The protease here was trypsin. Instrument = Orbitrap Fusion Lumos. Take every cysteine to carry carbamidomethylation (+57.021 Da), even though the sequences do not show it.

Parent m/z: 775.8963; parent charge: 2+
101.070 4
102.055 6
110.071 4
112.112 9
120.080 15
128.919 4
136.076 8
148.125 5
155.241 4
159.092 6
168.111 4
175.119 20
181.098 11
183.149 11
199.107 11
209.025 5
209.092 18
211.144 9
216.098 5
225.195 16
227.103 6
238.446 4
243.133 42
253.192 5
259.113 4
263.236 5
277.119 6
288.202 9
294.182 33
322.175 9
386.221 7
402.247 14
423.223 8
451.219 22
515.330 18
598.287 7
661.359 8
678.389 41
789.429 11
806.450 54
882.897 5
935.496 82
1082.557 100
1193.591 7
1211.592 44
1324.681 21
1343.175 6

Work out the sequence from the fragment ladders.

Given a precursor m/z of 775.8963 and a charge of 2+, the neutral mass equals 1549.778 Da.

The y ions, taken from the C-terminus, build up from water plus a proton (19.018):
y1 175.119: +156.101 = R
y2 288.202: +113.083 = L/I
y3 402.247: +114.045 = N
y4 515.330: +113.083 = L/I
y5 678.389: +163.059 = Y
y6 806.450: +128.061 = Q
y7 935.496: +129.046 = E
y8 1082.557: +147.061 = F
y9 1211.592: +129.035 = E
y10 1324.681: +113.089 = L/I
Gap from the last y ion to MH+: 226.10 = a gap that could be E + P

What the steps support is [226.10 Da]LEFEQYLNLR; they leave the rest open. Read L as L or I.

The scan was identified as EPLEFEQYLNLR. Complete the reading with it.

226.10 = EP (calculated 226.095)
The whole peptide comes to 1549.778 Da, against 1549.778 measured.

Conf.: confident
Labelled peaks: 101.070 Q immonium | 102.055 a(1) | 120.080 F immonium | 136.076 Y immonium | 175.119 y(1) | 183.149 internal PL-CO | 199.107 a(2) | 209.092 b(2)-H2O | 211.144 internal PL | 227.103 b(2) | 243.133 internal LE | 277.119 internal EF | 288.202 y(2) | 322.175 b(3)-H2O | 402.247 y(3) | 451.219 b(4)-H2O | 515.330 y(4) | 598.287 b(5)-H2O | 661.359 y(5)-NH3 | 678.389 y(5) | 789.429 y(6)-NH3 | 806.450 y(6) | 935.496 y(7) | 1082.557 y(8) | 1193.591 y(9)-H2O | 1211.592 y(9) | 1324.681 y(10)